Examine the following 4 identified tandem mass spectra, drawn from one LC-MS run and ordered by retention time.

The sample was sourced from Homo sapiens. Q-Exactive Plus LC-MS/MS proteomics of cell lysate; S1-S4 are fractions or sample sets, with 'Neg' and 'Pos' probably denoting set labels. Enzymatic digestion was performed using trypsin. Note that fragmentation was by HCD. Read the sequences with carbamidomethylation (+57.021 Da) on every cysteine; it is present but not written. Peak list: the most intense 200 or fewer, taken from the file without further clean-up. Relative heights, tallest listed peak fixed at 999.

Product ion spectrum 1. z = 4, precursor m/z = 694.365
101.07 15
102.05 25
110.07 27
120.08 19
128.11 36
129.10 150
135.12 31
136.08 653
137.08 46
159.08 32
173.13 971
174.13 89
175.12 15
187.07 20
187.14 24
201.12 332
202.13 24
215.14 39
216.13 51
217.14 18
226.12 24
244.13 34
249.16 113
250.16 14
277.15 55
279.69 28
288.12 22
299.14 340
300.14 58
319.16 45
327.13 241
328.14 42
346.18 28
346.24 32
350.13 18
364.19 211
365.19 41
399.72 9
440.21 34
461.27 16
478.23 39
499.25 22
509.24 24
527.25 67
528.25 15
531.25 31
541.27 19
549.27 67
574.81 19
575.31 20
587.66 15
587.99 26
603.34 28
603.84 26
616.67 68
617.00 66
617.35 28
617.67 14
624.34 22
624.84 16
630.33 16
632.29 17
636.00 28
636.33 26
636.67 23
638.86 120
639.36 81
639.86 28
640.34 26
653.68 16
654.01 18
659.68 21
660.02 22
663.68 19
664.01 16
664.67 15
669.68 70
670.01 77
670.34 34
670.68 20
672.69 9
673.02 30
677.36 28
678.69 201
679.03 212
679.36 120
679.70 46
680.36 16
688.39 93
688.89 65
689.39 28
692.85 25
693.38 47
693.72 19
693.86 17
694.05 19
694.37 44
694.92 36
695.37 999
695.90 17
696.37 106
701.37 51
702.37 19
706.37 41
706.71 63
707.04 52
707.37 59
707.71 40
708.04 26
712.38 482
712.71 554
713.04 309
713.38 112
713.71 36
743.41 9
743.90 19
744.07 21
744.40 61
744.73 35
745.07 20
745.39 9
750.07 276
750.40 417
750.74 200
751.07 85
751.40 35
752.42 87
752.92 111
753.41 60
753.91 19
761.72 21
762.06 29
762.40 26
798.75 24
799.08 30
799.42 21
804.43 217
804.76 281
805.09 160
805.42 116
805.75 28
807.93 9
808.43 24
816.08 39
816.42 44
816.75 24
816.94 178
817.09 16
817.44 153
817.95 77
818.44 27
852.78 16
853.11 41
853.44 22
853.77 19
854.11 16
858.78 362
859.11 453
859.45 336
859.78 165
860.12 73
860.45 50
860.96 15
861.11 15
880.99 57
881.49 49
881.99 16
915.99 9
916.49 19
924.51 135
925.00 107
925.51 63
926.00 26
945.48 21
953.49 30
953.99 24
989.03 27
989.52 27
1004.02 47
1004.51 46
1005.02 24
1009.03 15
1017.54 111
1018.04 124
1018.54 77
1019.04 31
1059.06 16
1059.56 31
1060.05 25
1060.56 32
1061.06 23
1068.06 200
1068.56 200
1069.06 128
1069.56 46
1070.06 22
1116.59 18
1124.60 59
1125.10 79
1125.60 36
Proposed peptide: SIYYITGESKEQVANSAFVERVRK [0.99]
Peak identities: 101.07 is Q immonium, 102.05 is E immonium, 120.08 is F immonium, 129.10 is y1-H2O, 136.08 is Y immonium, 137.08 is Y immonium iso1, 159.08 is int(TG), 173.13 is a2, 174.13 is a2 iso1, 187.07 is int(GE), 187.14 is int(IT-CO), 201.12 is b2, 202.13 is b2 iso1, 215.14 is int(IT), 216.13 is int(SK), 217.14 is int(SK) iso1, 249.16 is int(IY-CO), 250.16 is int(IY-CO) iso1, 277.15 is int(IY), 279.69 is y4(2+), 288.12 is int(TGE), 299.14 is int(YY-CO), 300.14 is int(YY-CO) iso1, 327.13 is int(YY), 328.14 is int(YY) iso1, 346.18 is b3-H2O, 364.19 is b3, 365.19 is b3 iso1, 440.21 is int(IYY), 499.25 is a4, 509.24 is b4-H2O, 527.25 is b4, 528.25 is b4 iso1, 541.27 is int(YYIT), 587.66 is y15(3+), 587.99 is y15(3+) iso1, 603.34 is y10(2+), 603.84 is y10(2+) iso1, 616.67 is y16(3+), 617.00 is y16(3+) iso1, 638.86 is y11(2+), 639.36 is y11(2+) iso1, 639.86 is y11(2+) iso2, 640.34 is b5, 659.68 is y17(3+), 660.02 is y17(3+) iso1, 678.69 is y18(3+), 679.03 is y18(3+) iso1, 679.36 is y18(3+) iso2, 679.70 is y18(3+) iso3, 688.39 is y12(2+), 688.89 is y12(2+) iso1, 689.39 is y12(2+) iso2, 712.38 is y19(3+), 712.71 is y19(3+) iso1, 713.04 is y19(3+) iso2, 713.38 is y19(3+) iso3, 743.41 is y13-H2O(2+), 743.90 is y13-NH3(2+), 750.07 is y20(3+), 750.40 is y20(3+) iso1, 750.74 is y20(3+) iso2, 751.07 is y20(3+) iso3, 752.42 is y13(2+), 752.92 is y13(2+) iso1, 753.41 is y13(2+) iso2, 804.43 is y21(3+), 804.76 is y21(3+) iso1, 805.09 is y21(3+) iso2, 805.42 is y21(3+) iso3, 807.93 is y14-H2O(2+), 808.43 is y14-NH3(2+), 816.94 is y14(2+), 817.44 is y14(2+) iso1, 817.95 is y14(2+) iso2, 858.78 is y22(3+), 859.11 is y22(3+) iso1, 859.45 is y22(3+) iso2, 859.78 is y22(3+) iso3, 880.99 is y15(2+), 881.49 is y15(2+) iso1, 881.99 is y15(2+) iso2, 915.99 is y16-NH3(2+), 924.51 is y16(2+), 925.00 is y16(2+) iso1, 925.51 is y16(2+) iso2, 926.00 is y16(2+) iso3, 989.03 is y17(2+), 1009.03 is y18-NH3(2+), 1017.54 is y18(2+), 1018.04 is y18(2+) iso1, 1018.54 is y18(2+) iso2, 1019.04 is y18(2+) iso3, 1059.06 is y19-H2O(2+), 1059.56 is y19-H2O(2+) iso1, 1068.06 is y19(2+), 1068.56 is y19(2+) iso1, 1069.06 is y19(2+) iso2, 1069.56 is y19(2+) iso3, 1124.60 is y20(2+), 1125.10 is y20(2+) iso1, 1125.60 is y20(2+) iso2

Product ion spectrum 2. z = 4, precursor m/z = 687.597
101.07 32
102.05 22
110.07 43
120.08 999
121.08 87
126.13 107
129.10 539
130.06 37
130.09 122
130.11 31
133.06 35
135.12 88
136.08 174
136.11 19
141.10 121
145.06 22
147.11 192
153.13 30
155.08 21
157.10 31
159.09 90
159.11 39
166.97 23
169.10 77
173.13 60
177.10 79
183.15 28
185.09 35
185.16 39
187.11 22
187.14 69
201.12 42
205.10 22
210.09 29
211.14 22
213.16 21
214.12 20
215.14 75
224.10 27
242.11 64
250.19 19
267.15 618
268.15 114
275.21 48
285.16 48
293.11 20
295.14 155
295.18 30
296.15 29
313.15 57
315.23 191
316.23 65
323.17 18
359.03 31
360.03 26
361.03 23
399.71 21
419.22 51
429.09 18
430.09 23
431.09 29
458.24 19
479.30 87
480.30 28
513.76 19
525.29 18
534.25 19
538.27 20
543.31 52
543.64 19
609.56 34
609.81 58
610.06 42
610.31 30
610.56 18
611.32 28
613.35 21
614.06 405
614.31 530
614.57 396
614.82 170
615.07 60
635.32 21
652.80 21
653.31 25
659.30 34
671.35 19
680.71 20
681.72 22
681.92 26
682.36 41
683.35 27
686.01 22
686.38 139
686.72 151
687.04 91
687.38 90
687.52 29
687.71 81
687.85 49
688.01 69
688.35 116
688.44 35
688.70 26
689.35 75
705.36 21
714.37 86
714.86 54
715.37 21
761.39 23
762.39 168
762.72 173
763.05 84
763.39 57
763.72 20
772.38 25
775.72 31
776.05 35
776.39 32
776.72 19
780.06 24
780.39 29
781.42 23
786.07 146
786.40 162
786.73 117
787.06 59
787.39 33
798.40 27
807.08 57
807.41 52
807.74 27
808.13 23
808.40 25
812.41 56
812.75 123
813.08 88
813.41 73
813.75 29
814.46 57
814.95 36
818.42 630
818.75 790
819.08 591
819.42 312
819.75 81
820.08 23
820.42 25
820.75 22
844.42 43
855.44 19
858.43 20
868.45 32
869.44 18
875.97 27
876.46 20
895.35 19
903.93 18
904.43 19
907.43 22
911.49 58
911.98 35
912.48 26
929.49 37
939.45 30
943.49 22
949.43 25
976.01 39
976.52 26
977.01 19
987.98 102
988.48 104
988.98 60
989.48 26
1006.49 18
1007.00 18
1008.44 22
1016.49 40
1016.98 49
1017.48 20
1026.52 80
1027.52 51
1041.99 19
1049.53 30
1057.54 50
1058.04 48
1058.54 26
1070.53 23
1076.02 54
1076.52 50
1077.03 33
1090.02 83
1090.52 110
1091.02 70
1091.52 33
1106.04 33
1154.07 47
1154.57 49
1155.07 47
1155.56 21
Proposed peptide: FFPASADRTVIDYNGERTLDGFKK [0.90]
Peak identities: 102.05 is E immonium, 120.08 is F immonium, 121.08 is F immonium iso1, 129.10 is y1-H2O, 130.09 is y1-NH3, 130.11 is y1-H2O iso1, 136.08 is Y immonium, 147.11 is y1, 267.15 is a2, 268.15 is a2 iso1, 275.21 is y2, 295.14 is b2, 296.15 is b2 iso1, 479.30 is y4, 480.30 is y4 iso1, 538.27 is b10-NH3(2+), 614.06 is y22(4+), 614.31 is y22(4+) iso1, 614.57 is y22(4+) iso2, 614.82 is y22(4+) iso3, 671.35 is y17(3+), 705.36 is y12-H2O(2+), 714.37 is y12(2+), 714.86 is y12(2+) iso1, 715.37 is y12(2+) iso2, 762.39 is y20(3+), 762.72 is y20(3+) iso1, 763.05 is y20(3+) iso2, 763.39 is y20(3+) iso3, 786.07 is y21(3+), 786.40 is y21(3+) iso1, 786.73 is y21(3+) iso2, 787.06 is y21(3+) iso3, 818.42 is y22(3+), 818.75 is y22(3+) iso1, 819.08 is y22(3+) iso2, 819.42 is y22(3+) iso3, 869.44 is y15-NH3(2+)

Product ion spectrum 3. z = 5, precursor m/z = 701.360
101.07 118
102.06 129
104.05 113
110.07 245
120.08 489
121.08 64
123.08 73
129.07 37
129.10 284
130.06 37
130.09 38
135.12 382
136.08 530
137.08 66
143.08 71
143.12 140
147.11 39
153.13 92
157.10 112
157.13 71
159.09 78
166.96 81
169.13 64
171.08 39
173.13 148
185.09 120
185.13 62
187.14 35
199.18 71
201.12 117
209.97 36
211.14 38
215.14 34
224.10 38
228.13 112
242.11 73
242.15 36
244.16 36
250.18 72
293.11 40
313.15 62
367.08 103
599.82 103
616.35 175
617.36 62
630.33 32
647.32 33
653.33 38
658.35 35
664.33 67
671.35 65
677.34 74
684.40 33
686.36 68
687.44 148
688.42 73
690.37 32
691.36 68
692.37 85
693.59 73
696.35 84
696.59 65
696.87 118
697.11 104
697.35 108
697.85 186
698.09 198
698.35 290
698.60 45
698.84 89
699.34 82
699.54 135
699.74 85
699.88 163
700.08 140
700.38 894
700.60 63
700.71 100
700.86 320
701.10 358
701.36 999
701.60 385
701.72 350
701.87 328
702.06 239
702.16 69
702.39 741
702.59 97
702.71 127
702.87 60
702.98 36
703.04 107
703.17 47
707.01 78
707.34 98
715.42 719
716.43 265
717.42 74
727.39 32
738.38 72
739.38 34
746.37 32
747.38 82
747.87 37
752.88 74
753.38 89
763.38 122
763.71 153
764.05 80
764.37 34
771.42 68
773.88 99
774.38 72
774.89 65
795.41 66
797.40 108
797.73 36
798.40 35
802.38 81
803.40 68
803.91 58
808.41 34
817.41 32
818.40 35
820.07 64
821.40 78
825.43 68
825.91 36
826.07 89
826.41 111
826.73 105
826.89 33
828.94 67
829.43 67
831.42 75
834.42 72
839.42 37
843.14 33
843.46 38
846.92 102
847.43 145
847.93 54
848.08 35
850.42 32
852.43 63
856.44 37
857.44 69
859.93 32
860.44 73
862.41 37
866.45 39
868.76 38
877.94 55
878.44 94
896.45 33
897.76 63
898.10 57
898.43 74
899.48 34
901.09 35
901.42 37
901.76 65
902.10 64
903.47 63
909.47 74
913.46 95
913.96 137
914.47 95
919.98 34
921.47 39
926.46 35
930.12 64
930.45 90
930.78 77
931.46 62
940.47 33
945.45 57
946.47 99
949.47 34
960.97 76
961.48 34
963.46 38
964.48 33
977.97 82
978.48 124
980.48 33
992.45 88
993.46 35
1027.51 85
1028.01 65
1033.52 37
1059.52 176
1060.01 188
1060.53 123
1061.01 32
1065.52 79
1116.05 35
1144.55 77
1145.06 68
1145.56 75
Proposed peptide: GLFRAAVPSGASTGIYEALELRDNDKTRYM[Oxidation]GK [0.90]
Peak identities: 102.06 is E immonium, 104.05 is M immonium, 120.08 is F immonium, 121.08 is F immonium iso1, 129.10 is y1-H2O, 130.09 is y1-NH3, 136.08 is Y immonium, 137.08 is Y immonium iso1, 143.12 is a2, 147.11 is y1, 224.10 is int(PSG-H2O), 242.11 is int(PSG), 242.15 is int(AAV), 599.82 is b13-NH3(2+), 616.35 is b6, 617.36 is b6 iso1, 715.42 is b7, 716.43 is b7 iso1, 747.87 is y12-H2O(2+), 753.38 is y6-H2O, 763.38 is y19(3+), 763.71 is y19(3+) iso1, 764.05 is y19(3+) iso2, 821.40 is y13(2+), 826.07 is y21(3+), 826.41 is y21(3+) iso1, 839.42 is b17(2+), 866.45 is b18-NH3(2+), 868.76 is b25(3+), 877.94 is y14(2+), 878.44 is y14(2+) iso1, 897.76 is y24(3+), 898.10 is y24(3+) iso1, 898.43 is y24(3+) iso2, 899.48 is y7, 913.46 is y15(2+), 913.96 is y15(2+) iso1, 914.47 is y15(2+) iso2, 930.12 is y25(3+), 930.45 is y25(3+) iso1, 930.78 is y25(3+) iso2, 977.97 is y16(2+), 1027.51 is y17-CH4SO(2+), 1028.01 is y17-CH4SO(2+) iso1, 1059.52 is y17(2+), 1116.05 is y18(2+), 1144.55 is y19(2+), 1145.06 is y19(2+) iso1, 1145.56 is y19(2+) iso2

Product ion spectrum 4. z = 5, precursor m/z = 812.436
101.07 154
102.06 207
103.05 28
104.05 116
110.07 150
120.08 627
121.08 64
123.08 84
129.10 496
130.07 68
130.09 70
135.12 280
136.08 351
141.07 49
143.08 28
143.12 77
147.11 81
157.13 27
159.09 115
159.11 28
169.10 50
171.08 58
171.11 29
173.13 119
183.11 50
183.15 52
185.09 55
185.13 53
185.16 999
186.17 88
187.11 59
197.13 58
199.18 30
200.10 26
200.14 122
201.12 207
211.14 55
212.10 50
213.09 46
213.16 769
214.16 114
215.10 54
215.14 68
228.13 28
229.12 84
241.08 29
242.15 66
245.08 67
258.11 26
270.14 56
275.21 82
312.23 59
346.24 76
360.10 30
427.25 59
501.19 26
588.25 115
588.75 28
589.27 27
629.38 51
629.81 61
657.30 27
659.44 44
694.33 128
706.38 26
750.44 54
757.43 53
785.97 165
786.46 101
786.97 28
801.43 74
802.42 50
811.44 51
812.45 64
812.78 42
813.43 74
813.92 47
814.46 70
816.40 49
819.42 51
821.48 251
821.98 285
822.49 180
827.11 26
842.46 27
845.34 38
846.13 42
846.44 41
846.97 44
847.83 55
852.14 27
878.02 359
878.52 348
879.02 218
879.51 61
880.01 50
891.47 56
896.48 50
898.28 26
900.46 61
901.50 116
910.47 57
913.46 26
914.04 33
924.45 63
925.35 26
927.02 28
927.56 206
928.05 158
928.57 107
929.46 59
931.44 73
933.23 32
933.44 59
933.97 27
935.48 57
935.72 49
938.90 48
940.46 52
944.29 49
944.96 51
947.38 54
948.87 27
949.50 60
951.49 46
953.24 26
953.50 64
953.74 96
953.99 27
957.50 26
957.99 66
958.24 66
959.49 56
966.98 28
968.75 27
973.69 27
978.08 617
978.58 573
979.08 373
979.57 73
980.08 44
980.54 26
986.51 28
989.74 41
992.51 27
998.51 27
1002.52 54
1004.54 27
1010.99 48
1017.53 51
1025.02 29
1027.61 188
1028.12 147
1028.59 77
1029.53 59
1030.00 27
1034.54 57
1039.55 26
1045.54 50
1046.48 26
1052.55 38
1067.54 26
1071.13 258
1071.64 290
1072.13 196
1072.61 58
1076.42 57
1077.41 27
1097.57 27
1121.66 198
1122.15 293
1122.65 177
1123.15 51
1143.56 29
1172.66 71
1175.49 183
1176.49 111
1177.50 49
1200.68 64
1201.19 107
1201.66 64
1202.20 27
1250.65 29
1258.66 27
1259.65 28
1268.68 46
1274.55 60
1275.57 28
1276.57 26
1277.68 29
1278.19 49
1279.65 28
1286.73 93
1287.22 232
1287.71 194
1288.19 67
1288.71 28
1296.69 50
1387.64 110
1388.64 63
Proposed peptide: VLVDMSRVQDDEVGDGTTSVTVLAAELLREAESLIAKK [0.90]
Peak identities: 101.07 is Q immonium, 102.06 is E immonium, 104.05 is M immonium, 129.10 is y1-H2O, 130.09 is y1-NH3, 143.08 is int(AA), 147.11 is y1, 157.13 is int(LA-CO), 159.11 is int(SV-CO), 169.10 is int(SV-H2O), 173.13 is int(VT-CO), 183.11 is int(VT-H2O), 185.13 is int(LA), 185.16 is a2, 186.17 is a2 iso1, 187.11 is int(SV), 200.14 is int(AK), 201.12 is int(VT), 213.16 is b2, 214.16 is b2 iso1, 215.10 is int(VD), 228.13 is int(VQ), 229.12 is int(EV), 245.08 is int(DE), 275.21 is y2, 312.23 is b3, 346.24 is y3, 360.10 is int(DDE), 427.25 is b4, 629.38 is y11(2+), 629.81 is b11(2+), 659.44 is y6, 694.33 is b12(2+), 750.44 is y13(2+), 785.97 is y14(2+), 786.46 is y14(2+) iso1, 786.97 is y14(2+) iso2, 801.43 is b7, 821.48 is y15(2+), 821.98 is y15(2+) iso1, 822.49 is y15(2+) iso2, 878.02 is y16(2+), 878.52 is y16(2+) iso1, 879.02 is y16(2+) iso2, 927.56 is y17(2+), 928.05 is y17(2+) iso1, 978.08 is y18(2+), 978.58 is y18(2+) iso1, 979.08 is y18(2+) iso2, 1027.61 is y19(2+), 1028.12 is y19(2+) iso1, 1071.13 is y20(2+), 1071.64 is y20(2+) iso1, 1072.13 is y20(2+) iso2, 1121.66 is y21(2+), 1122.15 is y21(2+) iso1, 1122.65 is y21(2+) iso2, 1143.56 is b22-H2O(2+), 1200.68 is y23(2+), 1201.19 is y23(2+) iso1, 1278.19 is y25-NH3(2+), 1387.64 is b12, 1388.64 is b12 iso1